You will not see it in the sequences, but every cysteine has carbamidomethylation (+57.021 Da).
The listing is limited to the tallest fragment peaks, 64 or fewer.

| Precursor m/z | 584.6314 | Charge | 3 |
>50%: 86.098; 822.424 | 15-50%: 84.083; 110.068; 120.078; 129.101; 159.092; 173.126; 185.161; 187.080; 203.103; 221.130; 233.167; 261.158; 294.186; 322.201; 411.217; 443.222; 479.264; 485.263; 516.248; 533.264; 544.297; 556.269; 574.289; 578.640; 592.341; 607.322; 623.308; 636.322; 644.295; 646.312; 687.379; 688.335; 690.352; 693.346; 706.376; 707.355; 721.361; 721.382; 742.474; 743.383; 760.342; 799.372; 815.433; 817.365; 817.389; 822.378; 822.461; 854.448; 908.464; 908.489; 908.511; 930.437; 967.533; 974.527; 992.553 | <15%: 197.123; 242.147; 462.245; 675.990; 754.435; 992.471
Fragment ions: [(84.083, "immonium K-NH3"), (86.098, "immonium L/I"), (120.078, "b2-H2O++"), (129.101, "y1-H2O"), (159.092, "immonium W"), (294.186, "y2"), (462.245, "y4-NH3"), (479.264, "y4"), (556.269, "b5-H2O"), (574.289, "b5"), (578.640, "parent-H2O+++"), (592.341, "y5"), (721.361, "b13-NH3++"), (721.382, "y6"), (799.372, "b7-H2O"), (817.389, "b7"), (822.424, "y7"), (974.527, "y9-H2O"), (992.553, "y9")]
ID: KQETSWGLTEINAFK
Confidence: very high, 99%
Molecular formula: C79H122N20O25 | Precursor mass error: -9.5 ppm | Matched intensity: 40% | Bonds covered: 8 of 14 | Protein match: Peroxisomal ATPase PEX1 (PEX1, O43933)

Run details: The sample material stems from Homo sapiens. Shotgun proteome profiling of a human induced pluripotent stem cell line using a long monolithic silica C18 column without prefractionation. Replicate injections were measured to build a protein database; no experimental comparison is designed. Experimental condition: material: induced pluripotent stem cells; strain: 32R1-P32. Proteins were cut into peptides with trypsin. MS used: TripleTOF 5600.